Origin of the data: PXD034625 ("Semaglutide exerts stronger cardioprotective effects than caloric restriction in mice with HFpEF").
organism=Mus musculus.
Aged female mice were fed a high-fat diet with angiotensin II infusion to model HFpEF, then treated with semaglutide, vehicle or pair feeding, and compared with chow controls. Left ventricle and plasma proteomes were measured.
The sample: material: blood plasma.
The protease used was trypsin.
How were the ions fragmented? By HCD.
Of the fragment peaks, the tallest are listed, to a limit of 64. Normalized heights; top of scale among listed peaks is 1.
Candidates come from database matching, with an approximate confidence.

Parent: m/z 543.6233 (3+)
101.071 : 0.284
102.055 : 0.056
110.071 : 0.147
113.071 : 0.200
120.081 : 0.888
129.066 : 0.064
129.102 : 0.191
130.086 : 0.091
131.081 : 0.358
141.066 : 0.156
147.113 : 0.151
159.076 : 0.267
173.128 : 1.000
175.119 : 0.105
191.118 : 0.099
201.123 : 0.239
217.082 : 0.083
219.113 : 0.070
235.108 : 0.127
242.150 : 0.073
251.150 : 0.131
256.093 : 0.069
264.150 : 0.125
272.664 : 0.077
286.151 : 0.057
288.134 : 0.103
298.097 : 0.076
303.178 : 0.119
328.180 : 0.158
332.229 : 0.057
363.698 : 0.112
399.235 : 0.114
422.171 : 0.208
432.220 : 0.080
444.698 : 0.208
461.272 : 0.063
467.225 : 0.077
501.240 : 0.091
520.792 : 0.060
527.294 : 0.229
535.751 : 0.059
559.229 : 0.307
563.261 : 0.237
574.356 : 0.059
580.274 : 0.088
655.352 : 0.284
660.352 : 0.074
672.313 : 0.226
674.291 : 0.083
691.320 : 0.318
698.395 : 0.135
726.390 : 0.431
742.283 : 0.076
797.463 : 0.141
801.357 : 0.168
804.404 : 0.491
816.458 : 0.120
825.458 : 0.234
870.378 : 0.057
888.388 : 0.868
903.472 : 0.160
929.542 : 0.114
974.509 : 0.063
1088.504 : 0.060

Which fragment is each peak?
101.071 (immonium Q); 102.055 (immonium E); 175.119 (y1); 191.118 (b3-H2O++); 264.150 (b4++); 286.151 (b2); 303.178 (y2); 328.180 (b5++); 363.698 (b6++); 399.235 (b3); 432.220 (y3); 527.294 (b4); 563.261 (y4); 655.352 (b5); 674.291 (y5-NH3); 691.320 (y5); 698.395 (a6); 726.390 (b6); 797.463 (a7); 804.404 (y6); 825.458 (b7); 903.472 (y7); 974.509 (y8)

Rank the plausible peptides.
RELQQAVLQMEQR - 0.99

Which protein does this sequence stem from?
Nucleobindin-1 (Nucb1, Q02819), residues 386 to 398.

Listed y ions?
y1, y2, y3, y4, y5, y6, y7 and y8.